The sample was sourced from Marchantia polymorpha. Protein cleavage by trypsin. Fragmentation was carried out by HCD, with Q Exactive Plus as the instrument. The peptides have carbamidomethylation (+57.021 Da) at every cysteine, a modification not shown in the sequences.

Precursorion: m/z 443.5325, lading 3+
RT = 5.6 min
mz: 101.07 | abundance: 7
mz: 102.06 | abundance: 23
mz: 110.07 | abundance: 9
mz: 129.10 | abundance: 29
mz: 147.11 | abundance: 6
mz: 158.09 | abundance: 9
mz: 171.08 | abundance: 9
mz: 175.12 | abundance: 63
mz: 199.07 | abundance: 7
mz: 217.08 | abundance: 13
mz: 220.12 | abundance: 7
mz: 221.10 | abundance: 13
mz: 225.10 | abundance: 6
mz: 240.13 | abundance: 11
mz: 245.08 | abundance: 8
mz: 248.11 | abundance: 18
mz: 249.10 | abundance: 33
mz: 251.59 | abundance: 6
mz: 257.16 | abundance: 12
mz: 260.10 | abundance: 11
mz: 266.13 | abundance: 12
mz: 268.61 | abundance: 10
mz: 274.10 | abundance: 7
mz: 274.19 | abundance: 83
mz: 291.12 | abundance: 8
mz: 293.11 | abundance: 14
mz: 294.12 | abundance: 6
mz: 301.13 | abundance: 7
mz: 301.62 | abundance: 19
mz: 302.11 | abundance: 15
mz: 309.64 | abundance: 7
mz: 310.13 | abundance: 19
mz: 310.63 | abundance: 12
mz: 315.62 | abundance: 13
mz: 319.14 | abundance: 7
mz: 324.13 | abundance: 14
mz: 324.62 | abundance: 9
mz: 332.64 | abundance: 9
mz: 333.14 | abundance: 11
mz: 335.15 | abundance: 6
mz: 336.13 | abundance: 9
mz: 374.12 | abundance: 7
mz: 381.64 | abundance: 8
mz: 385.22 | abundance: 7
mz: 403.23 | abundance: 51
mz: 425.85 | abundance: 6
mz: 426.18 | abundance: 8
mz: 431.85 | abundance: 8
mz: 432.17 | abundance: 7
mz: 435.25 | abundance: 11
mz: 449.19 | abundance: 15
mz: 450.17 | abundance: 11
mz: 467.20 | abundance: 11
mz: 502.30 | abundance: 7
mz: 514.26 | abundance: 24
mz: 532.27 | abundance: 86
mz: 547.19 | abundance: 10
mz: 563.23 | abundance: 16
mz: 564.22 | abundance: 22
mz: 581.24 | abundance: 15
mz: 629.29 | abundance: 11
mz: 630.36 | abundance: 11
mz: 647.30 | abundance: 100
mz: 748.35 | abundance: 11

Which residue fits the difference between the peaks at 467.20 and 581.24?
The gap is 114.04, which matches asparagine (N), residue mass 114.04.

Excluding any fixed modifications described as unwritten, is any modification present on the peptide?
No.

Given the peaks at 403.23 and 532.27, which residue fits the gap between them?
The gap equals 129.04 and corresponds to glutamate (E), which has a residue mass of 129.04.

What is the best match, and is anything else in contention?
1) QHSNNTDEEVR (99%)

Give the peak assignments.
175.12 (y(1)) | 274.19 (y(2)) | 403.23 (y(3)) | 532.27 (y(4)) | 647.30 (y(5)) | 748.35 (y(6)) | 266.13 (b(2)) | 467.20 (b(4)) | 581.24 (b(5)) | 291.12 (b(5)^2) | 158.09 (y(1)-NH3) | 257.16 (y(2)-NH3) | 385.22 (y(3)-H2O) | 514.26 (y(4)-H2O) | 629.29 (y(5)-H2O) | 248.11 (b(2)-H2O) | 249.10 (b(2)-NH3) | 335.15 (b(3)-H2O) | 336.13 (b(3)-NH3) | 449.19 (b(4)-H2O) | 450.17 (b(4)-NH3) | 225.10 (b(4)-H2O^2) | 563.23 (b(5)-H2O) | 564.22 (b(5)-NH3) | 332.64 (b(6)-H2O^2) | 333.14 (b(6)-NH3^2) | 101.07 (a(1)) | 199.07 (internal TD-H2O) | 217.08 (internal TD) | 245.08 (internal DE) | 102.06 (Imm-E) | 110.07 (Imm-H)

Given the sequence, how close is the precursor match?
Calculated m/z: 443.5324; error: +0.3 ppm.

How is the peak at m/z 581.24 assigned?
It is b(5) at m/z 581.24: the first 5 residues (QHSNN), charge 1+.